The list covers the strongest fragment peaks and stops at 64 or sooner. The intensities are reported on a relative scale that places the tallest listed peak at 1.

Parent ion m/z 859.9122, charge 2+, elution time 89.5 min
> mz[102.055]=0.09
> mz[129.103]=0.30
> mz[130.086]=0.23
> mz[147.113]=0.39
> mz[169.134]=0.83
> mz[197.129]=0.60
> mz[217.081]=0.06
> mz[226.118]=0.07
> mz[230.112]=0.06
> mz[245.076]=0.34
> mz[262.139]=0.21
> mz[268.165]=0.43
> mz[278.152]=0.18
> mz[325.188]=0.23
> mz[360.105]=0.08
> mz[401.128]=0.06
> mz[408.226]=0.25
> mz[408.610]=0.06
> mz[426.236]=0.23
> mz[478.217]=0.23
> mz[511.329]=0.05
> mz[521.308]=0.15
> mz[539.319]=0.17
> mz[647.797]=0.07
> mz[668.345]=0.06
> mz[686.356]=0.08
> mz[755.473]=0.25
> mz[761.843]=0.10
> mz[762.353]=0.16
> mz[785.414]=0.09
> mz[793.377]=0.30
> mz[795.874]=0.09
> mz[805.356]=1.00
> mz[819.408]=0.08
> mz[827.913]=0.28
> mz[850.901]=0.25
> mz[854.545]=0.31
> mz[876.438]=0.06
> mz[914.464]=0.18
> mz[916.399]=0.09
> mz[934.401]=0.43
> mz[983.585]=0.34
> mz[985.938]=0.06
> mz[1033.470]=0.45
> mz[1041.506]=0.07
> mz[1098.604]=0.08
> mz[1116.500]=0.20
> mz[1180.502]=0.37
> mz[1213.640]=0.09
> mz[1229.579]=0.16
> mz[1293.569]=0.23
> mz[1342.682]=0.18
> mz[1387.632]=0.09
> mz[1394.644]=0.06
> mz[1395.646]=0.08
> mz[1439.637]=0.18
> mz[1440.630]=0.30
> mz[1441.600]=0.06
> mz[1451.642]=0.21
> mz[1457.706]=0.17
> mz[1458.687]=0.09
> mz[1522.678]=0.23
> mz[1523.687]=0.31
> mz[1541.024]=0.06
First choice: PVAGTLM(+15.99)VEPTESEDK
Certainty: very strong
Precursor error: +1.1 ppm
Source protein: Glycine dehydrogenase (decarboxylating), mitochondrial (GLDC, P23378)
Protein positions: 898-913
Order taken from the database: P1-V2, P10-E12, S13-E14
Peak labels:
> mz[102.055]=0.09 Imm-E
> mz[129.103]=0.30 y1-H2O
> mz[130.086]=0.23 y1-NH3
> mz[147.113]=0.39 y1
> mz[169.134]=0.83 a2
> mz[197.129]=0.60 b2
> mz[217.081]=0.06 ES internal
> mz[226.118]=0.07 ?
> mz[230.112]=0.06 AGT internal
> mz[245.076]=0.34 ED internal
> mz[262.139]=0.21 y2
> mz[268.165]=0.43 b3
> mz[278.152]=0.18 ?
> mz[325.188]=0.23 b4
> mz[360.105]=0.08 ?
> mz[401.128]=0.06 ?
> mz[408.226]=0.25 b5-H2O
> mz[408.610]=0.06 ?
> mz[426.236]=0.23 b5
> mz[478.217]=0.23 y4
> mz[511.329]=0.05 ?
> mz[521.308]=0.15 b6-H2O
> mz[539.319]=0.17 b6
> mz[647.797]=0.07 ?
> mz[668.345]=0.06 b7-H2O
> mz[686.356]=0.08 b7
> mz[755.473]=0.25 ?
> mz[761.843]=0.10 y14(2+)
> mz[762.353]=0.16 ?
> mz[785.414]=0.09 b8
> mz[793.377]=0.30 ?
> mz[795.874]=0.09 ?
> mz[805.356]=1.00 y7
> mz[819.408]=0.08 ?
> mz[827.913]=0.28 p-CH4SO(2+)
> mz[850.901]=0.25 p-H2O(2+)
> mz[854.545]=0.31 ?
> mz[876.438]=0.06 ?
> mz[914.464]=0.18 b9
> mz[916.399]=0.09 y8-H2O
> mz[934.401]=0.43 y8
> mz[983.585]=0.34 ?
> mz[985.938]=0.06 ?
> mz[1033.470]=0.45 y9
> mz[1041.506]=0.07 ?
> mz[1098.604]=0.08 ?
> mz[1116.500]=0.20 y10-CH4SO
> mz[1180.502]=0.37 y10
> mz[1213.640]=0.09 ?
> mz[1229.579]=0.16 ?
> mz[1293.569]=0.23 y11
> mz[1342.682]=0.18 ?
> mz[1387.632]=0.09 ?
> mz[1394.644]=0.06 y12
> mz[1395.646]=0.08 y12 isotope
> mz[1439.637]=0.18 ?
> mz[1440.630]=0.30 ?
> mz[1441.600]=0.06 ?
> mz[1451.642]=0.21 y13
> mz[1457.706]=0.17 b14
> mz[1458.687]=0.09 y14-CH4SO
> mz[1522.678]=0.23 y14
> mz[1523.687]=0.31 y14 isotope
> mz[1541.024]=0.06 ?

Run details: The material is from Homo sapiens. Sample details: method: Q Exactive, LC-MS/MS. The fragmentation method was HCD.